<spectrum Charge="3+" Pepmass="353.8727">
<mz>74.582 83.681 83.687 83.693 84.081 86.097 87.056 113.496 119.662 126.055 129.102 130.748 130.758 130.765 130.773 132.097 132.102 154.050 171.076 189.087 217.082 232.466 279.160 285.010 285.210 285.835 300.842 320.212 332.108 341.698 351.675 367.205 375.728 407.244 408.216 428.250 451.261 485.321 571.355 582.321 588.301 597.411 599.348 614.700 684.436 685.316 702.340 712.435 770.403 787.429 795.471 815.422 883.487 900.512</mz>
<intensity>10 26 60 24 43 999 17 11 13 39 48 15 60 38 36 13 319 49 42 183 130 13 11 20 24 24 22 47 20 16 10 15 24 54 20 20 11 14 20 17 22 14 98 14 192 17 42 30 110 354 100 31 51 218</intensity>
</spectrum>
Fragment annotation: 132.102 is y_1, 217.082 is b_2, 332.108 is b_3, 588.301 is b_5, 702.340 is b_6, 351.675 is b_6++, 815.422 is b_7, 408.216 is b_7++, 685.316 is b_6-NH3, 189.087 is a_2, 787.429 is a_7, 84.081 is imm. K-NH3, 86.097 is imm. L/I, 87.056 is imm. N
Putative peptide: SEDKKNIIL [99%]
Formula: C46H82N12O16 | Calculated mass: 1058.5972 Da | Mass error: -0.9 ppm | Cleavages seen: 6 of 8 | Taxon: Homo sapiens | Order taken from the database: S1-E2

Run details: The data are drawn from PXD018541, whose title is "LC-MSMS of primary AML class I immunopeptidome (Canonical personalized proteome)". Species of origin: Homo sapiens. Undigested sample; no protease applied. The mass spectrometer was Q Exactive HF.